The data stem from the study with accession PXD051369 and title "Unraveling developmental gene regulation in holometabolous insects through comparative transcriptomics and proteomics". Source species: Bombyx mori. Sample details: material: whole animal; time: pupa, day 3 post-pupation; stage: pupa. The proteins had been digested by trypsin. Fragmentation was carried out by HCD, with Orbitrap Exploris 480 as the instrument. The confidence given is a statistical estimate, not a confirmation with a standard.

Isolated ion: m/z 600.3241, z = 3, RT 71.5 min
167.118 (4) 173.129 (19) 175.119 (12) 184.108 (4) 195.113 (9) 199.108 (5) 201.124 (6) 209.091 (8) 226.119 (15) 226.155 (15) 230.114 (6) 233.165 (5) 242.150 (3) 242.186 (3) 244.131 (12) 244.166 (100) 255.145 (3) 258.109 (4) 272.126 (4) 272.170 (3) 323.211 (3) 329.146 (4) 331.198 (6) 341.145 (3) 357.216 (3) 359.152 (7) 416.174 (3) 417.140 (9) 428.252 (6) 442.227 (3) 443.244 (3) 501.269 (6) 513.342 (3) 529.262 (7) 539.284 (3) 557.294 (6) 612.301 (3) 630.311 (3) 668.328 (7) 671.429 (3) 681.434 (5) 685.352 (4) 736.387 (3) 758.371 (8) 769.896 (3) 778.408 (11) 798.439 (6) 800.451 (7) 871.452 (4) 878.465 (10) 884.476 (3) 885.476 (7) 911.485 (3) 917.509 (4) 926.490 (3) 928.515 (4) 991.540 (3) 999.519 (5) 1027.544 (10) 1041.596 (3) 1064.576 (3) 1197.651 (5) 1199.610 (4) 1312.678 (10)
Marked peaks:
  244.17 y2 +PK
  800.45 y7
  928.52 y8 +Q
  1041.60 y9 +L
  244.13 b2 +DK
  359.15 b3 +D
  416.17 b4 +G
  529.26 b5 +I
  630.31 b6 +T
  758.37 b7 +Q
  871.45 b8 +L
  999.52 b9 +Q
  1199.61 b11 +EA
  1312.68 b12 +L
  778.41 b14 2+ +KD
  226.16 y2-H2O
  911.49 y8-NH3
  226.12 b2-H2O
  341.15 b3-H2O
  612.30 b6-H2O
  769.90 b14-NH3 2+
  501.27 a5
  230.11 TQ internal
  242.15 QL internal
  242.19 LK internal
  258.11 QE internal
  329.15 QEA internal
  357.22 LKD internal
  428.25 ALKD internal
  442.23 LQEA internal
Call: DKDGITQLQEALKDPK (confidence 0.99)
Modifications: none
Order taken from the database: D1-K2, E10-A11, K13-D14, P15-K16